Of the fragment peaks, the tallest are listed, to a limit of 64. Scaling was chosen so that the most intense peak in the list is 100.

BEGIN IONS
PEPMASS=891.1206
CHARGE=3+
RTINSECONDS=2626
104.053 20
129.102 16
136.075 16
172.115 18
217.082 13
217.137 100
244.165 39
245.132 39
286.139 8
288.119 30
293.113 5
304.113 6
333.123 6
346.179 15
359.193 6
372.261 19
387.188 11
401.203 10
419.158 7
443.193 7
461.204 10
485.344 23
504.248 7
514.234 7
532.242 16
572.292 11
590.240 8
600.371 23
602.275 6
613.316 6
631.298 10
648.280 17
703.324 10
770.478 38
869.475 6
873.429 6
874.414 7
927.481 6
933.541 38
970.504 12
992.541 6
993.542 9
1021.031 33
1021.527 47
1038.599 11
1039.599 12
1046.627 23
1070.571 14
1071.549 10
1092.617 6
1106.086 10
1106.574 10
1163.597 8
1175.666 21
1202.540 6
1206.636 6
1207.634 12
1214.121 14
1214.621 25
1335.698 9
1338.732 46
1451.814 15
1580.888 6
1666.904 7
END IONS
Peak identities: 244.17 [y2 +PK], 372.26 [y3 +K], 485.34 [y4 +I], 600.37 [y5 +D], 770.48 [y7 +GI], 933.54 [y8 +Y], 1046.63 [y9 +L], 1175.67 [y10 +E], 1338.73 [y11 +Y], 1451.81 [y12 +I], 1666.90 [y14 +SQ], 869.48 [y15++ +A], 970.50 [y17++ +SD], 1021.03 [y18++ +T], 1070.57 [y19++ +V], 1106.09 [y20++ +A], 1163.60 [y21++ +D], 1214.12 [y22++ +T], 245.13 [b2 +ML], 346.18 [b3 +T], 461.20 [b4 +D], 532.24 [b5 +A], 129.10 [y1-H2O], 443.19 [b4-H2O], 514.23 [b5-H2O], 1202.54 [b12-H2O], 217.14 [a2], 504.25 [a5], 217.08 [internal-TD], 286.14 [internal-DAV], 288.12 [internal-TDA], 293.11 [internal-YE], 304.11 [internal-TSD], 359.19 [internal-AVTS], 387.19 [internal-TDAV], 401.20 [internal-LTDA], 104.05 [Imm-M], 136.08 [Imm-Y], 1021.53 [y18++ iso1], 1214.62 [y22++ iso1]
Suggested sequence: MLTDAVTSDASQIYELYGIDIKPK
Conf.: 0.99
Mods: none; Molecular formula: C119H191N27O40S; Calculated mass: 2670.3462 Da; Intensity explained: 79%; Bonds covered: 18 of 23; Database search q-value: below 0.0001; Protein match: Transcriptional regulator, MarR family with acetyltransferase activity (Amuc_0834, B2UQD2); Position in protein: 18-41; Organism: Akkermansia muciniphila

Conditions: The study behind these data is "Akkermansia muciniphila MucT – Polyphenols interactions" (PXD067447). Organism of origin: Akkermansia muciniphila ATCC BAA-835. The sample: strain: MucT (ATCC BAA-835); material: cells; medium: basal medium; treatment: vehicle control; time: 12 h. Protease for the digest: trypsin. Acquisition: HCD on Orbitrap Exploris 480.